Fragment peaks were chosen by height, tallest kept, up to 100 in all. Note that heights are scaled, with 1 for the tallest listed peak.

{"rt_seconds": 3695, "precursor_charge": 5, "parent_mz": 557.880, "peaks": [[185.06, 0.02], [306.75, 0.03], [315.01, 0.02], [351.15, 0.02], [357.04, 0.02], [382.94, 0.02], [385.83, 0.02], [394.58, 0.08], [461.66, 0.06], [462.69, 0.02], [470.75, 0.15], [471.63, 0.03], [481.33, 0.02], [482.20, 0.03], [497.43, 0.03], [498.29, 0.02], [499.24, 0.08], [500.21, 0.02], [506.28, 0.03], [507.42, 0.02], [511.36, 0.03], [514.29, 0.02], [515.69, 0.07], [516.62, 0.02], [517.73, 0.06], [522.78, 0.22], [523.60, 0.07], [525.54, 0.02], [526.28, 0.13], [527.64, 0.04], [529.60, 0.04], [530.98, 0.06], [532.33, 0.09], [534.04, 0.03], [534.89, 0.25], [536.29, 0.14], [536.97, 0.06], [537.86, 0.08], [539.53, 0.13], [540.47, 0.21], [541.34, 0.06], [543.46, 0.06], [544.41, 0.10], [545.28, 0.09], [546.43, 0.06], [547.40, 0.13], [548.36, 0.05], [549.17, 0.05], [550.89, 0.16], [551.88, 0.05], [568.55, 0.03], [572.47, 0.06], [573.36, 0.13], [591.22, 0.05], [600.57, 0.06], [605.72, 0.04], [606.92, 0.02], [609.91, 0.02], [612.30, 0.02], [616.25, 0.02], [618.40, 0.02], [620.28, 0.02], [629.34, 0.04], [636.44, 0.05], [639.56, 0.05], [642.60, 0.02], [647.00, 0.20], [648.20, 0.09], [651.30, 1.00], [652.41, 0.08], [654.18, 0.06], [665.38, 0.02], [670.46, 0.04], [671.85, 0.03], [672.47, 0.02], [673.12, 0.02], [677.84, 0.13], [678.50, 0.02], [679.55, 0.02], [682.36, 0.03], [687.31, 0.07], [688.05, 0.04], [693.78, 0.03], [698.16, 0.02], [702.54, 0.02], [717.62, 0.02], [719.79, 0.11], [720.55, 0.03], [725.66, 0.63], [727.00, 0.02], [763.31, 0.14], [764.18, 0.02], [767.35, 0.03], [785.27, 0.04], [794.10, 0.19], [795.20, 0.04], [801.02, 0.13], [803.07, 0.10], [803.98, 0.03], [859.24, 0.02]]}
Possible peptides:
* ALSNLIDVYHNYSNIQGN[+0.9840]HHALYK, probability 70%
* ALSNLIDVYHNYSNIQ[+0.9840]GNHHALYK, probability 10%
* something unlisted, probability 20%
Neutral mass: 2784.364 Da
Fragment annotation, assuming the first: y8²⁺ 470.75 | y9²⁺ 534.89 | y18³⁺ 725.66 | y19³⁺ 763.31 | y20³⁺ 801.02 | b2 185.06 | b5 499.24 | b14²⁺ 803.07 | b14-H2O²⁺ 794.10 | b5+i 500.21

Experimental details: Proteins were digested with trypsin. Fragmented by CID. Fragment masses are of low resolution, good to about 0.5 m/z.